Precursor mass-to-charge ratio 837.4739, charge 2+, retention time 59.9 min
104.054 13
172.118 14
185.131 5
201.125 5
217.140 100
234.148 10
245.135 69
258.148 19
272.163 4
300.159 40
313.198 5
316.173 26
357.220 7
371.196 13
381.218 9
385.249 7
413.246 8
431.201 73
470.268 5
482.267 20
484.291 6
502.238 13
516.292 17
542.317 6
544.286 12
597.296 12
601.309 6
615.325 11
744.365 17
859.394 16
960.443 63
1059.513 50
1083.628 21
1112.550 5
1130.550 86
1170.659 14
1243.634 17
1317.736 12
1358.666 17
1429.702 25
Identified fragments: y10 (1083.628); y10 2+ (542.317); y12 (1317.736); b3 (258.148); b4 (357.220); b12 (1170.659)
Proposed peptide: SAVVFSPLAQGLLTDR
Confidence in the match: 0.90
Formula: C75H124N20O23
Calculated mass: 1672.9148 Da
Cleavages seen: 4 of 15
Protein match: Aldo/keto reductase (KIJ07_03315, A0ABS7V260)
Position in protein: 216-231
Taxon: Leuconostoc gelidum
Observed mass: 1672.933 Da
Looks chimeric with: MLADIAVTDFDTFSK (2+, m/z 837.42): y2 (234.148); b2 (245.135); b3 (316.173); y3 (381.218); b4 (431.201); y4 (482.267); b5 (544.286); y5 (597.296); b6 (615.325); y6 (744.365); y7 (859.394); y8 (960.443); y9 (1059.513); y10 (1130.550); y11 (1243.634); y12 (1358.666); y13 (1429.702)

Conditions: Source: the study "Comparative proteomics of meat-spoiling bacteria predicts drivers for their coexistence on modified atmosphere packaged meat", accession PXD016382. Conditions of this sample: material: bacterial cells; medium: meat simulation medium; time: exponential growth phase. Peptides were produced with trypsin as the protease. The peptide ions were fragmented by HCD; the mass spectrometer was Q Exactive HF-X.